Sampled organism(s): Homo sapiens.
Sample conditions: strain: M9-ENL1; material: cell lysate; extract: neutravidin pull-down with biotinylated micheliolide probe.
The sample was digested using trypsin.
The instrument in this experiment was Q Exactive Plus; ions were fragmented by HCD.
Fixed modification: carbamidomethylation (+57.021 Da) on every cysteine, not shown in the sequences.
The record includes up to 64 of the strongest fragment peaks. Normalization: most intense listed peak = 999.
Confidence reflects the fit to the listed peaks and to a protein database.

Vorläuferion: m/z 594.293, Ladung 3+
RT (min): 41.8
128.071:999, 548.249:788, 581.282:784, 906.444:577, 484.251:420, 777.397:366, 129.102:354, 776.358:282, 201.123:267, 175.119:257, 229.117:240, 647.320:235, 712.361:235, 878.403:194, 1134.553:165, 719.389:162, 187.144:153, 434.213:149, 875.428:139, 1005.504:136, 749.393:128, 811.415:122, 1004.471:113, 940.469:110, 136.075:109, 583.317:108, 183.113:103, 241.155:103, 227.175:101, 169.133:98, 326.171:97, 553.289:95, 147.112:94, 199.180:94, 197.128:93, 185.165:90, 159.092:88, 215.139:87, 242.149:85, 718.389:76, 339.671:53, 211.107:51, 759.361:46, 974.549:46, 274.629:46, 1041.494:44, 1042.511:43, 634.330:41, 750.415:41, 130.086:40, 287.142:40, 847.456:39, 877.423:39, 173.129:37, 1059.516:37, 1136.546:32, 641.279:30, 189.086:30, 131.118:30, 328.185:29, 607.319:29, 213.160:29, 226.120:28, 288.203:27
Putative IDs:
1) RYNFPVEVEVPM[Oxidation]ER [almost certain, 99%]
PTMs: oxidation on M12
Elemental formula: C79H121N21O24S
Calculated mass: 1779.8614 Da
Cleavages seen: 9 of 13
Protein: DNA-dependent protein kinase catalytic subunit (PRKDC, P78527)
Taxon: Homo sapiens
Measured neutral mass: 1779.857 Da
Order not shown by the fragments: R1-N3, P11-E13
Labelled peaks:
y4: 548.249
b4: 581.282
b7: 906.444
y4-CH4SO: 484.251
b6: 777.397
y6: 776.358
int. VE-CO: 201.123
y1: 175.119
int. VE: 229.117
y5: 647.320
y6-CH4SO: 712.361
b9: 1134.553
b3: 434.213
y7: 875.428
b8: 1005.504
y8: 1004.471
y8-CH4SO: 940.469
immonium Y: 136.075
y5-CH4SO: 583.317
int. PV-CO: 169.133
int. PVE: 326.171
a4: 553.289
int. PV: 197.128
b5^2: 339.671
int. VE-H2O: 211.107
y4^2: 274.629
int. VEV: 328.185